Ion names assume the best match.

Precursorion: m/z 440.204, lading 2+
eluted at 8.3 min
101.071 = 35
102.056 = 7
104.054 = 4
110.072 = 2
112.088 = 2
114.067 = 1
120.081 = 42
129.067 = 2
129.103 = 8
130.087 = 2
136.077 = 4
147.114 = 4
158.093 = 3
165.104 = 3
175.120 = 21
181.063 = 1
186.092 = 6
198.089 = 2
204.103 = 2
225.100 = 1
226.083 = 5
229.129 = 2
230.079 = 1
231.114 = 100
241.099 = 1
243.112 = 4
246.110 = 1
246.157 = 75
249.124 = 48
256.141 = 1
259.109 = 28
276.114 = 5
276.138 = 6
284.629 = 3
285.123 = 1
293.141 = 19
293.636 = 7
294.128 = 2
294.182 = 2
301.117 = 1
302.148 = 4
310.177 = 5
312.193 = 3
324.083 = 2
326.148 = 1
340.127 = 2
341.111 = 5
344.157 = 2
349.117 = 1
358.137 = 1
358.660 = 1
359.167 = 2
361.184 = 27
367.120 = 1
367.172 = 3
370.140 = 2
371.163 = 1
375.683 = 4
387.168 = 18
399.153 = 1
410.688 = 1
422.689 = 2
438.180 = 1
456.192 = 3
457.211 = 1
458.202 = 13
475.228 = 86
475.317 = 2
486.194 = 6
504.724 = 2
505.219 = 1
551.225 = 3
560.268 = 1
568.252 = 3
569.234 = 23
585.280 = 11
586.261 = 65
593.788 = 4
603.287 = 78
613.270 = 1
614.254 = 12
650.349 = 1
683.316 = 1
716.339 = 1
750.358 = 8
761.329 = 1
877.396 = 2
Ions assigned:
| m/z | ion |
|---|---|
| 475.23 | y4 |
| 603.29 | y5 |
| 246.16 | y2 |
| 586.26 | y5-NH3 |
| 249.12 | a2 |
| 120.08 | F immonium |
| 101.07 | Q immonium |
| 259.11 | b2-H2O |
| 361.18 | y3 |
| 175.12 | y1 |
| 293.14 | y5-H2O 2+ |
| 387.17 | b3-H2O |
| 458.20 | y4-NH3 |
| 585.28 | y5-H2O |
| 750.36 | y6 |
| 293.64 | y5-NH3 2+ |
| 102.06 | a1 |
| 276.14 | int FQ |
| 375.68 | y6 2+ |
| 243.11 | int QN |
| 302.15 | y5 2+ |
| 158.09 | y1-NH3 |
| 367.17 | y6-NH3 2+ |
| 229.13 | y2-NH3 |
| 344.16 | y3-NH3 |
| 112.09 | R-NH3 immonium |
| 301.12 | int NDA |
| 230.08 | int ND |
| 358.14 | int QND |
Peptide matches:
1. EFQNDAR | 99%
Matched intensity: 70%
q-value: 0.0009
Observed mass: 878.393 Da
Order not fixed by the main ion series: none

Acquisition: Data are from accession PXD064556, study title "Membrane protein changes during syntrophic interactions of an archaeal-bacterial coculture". Species in the dataset: Nitratidesulfovibrio vulgaris str. Hildenborough and Methanococcus maripaludis S2. Conditions of this sample: material: whole cells; medium: CCMA medium, anaerobic, 37 °C; time: stationary phase. Protease used: trypsin. The instrument in this experiment was Orbitrap Exploris 480; ions were fragmented by HCD.